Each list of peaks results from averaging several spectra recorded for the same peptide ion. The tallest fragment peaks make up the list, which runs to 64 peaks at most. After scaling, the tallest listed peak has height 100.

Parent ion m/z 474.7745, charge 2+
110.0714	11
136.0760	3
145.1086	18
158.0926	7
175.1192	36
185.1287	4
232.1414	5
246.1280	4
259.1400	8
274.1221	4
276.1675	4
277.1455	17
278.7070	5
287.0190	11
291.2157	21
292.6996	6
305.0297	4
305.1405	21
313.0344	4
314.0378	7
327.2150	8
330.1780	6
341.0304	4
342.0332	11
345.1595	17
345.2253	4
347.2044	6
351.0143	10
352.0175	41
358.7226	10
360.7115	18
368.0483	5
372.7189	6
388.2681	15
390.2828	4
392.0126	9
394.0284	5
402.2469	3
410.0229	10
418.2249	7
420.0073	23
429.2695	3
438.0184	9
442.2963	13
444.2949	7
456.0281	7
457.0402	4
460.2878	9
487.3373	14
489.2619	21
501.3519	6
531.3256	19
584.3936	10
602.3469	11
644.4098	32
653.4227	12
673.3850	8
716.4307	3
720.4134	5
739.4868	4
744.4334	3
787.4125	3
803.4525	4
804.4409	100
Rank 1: (itraq4)-C(cam)LALATR (almost certain, 99%)
Molecular formula: C37[13C]3H73N12[15N]O11S
Theoretical neutral mass: 947.5344 Da
Intensity explained: 31%
Bond coverage: 6 of 6
Fragment annotation: y1 (175.1192) | y2 (276.1675) | y3 (347.2044) | y4 (460.2878) | y5 (531.3256) | y6 (644.4098) | b1 (305.1405) | b2 (418.2249) | b3 (489.2619) | b4 (602.3469) | b5 (673.3850) | y1-NH3 (158.0926) | y2-NH3 (259.1400) | y3-NH3 (330.1780) | a1 (277.1455) | tag ion (145.1086)

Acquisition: Species of origin: Plasmodium falciparum. Note that fragmentation was by HCD.